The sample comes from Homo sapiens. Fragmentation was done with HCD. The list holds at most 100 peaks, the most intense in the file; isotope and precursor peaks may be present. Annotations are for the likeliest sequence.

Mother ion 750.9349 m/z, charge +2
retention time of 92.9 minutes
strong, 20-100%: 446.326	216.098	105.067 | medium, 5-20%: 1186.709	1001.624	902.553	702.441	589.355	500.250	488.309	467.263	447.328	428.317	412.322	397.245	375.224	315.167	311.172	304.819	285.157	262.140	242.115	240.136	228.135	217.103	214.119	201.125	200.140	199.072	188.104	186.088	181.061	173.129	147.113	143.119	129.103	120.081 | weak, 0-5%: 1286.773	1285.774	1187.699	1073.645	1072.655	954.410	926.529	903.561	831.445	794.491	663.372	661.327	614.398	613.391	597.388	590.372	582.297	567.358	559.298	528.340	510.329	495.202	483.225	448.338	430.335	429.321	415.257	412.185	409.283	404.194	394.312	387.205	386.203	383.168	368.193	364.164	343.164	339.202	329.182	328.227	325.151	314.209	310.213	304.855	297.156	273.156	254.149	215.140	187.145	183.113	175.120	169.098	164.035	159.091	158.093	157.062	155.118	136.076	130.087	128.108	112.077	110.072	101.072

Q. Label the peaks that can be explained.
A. 147.11 (y1 +K); 262.14 (y2 +D); 375.22 (y3 +L); 488.31 (y4 +L); 589.36 (y5 +T); 702.44 (y6 +L); 902.55 (y8 +TV); 1001.62 (y9 +V); 1072.66 (y10 +A); 1186.71 (y11 +N); 1285.77 (y12 +V); 216.10 (b2 +SQ); 315.17 (b3 +V); 500.25 (b5 +NA); 129.10 (y1-H2O); 130.09 (y1-NH3); 199.07 (b2-NH3); 297.16 (b3-H2O); 412.19 (b4-NH3); 483.23 (b5-NH3); 582.30 (b6-NH3); 188.10 (a2); 285.16 (internal VNA); 310.21 (internal LTL-H2O); 314.21 (internal TVL); 328.23 (internal LTL); 386.20 (internal NAVT); 415.26 (internal TVLT); 101.07 (immonium Q); 217.10 (b2 isotope); 387.21 (internal NAVT isotope); 903.56 (y8 isotope); 1286.77 (y12 isotope)

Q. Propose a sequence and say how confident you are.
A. SQVNAVTVLTLLDK 99%

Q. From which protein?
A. Caveolae-associated protein 2 (CAVIN2, O95810), residues 51 to 64.

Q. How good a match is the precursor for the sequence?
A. Expected m/z 750.9352; deviation -0.4 ppm.

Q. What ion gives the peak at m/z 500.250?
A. The signal at m/z 500.250 is annotated b5: the first 5 residues (SQVNA), charge 1+.

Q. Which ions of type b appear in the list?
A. b2, b3 and b5.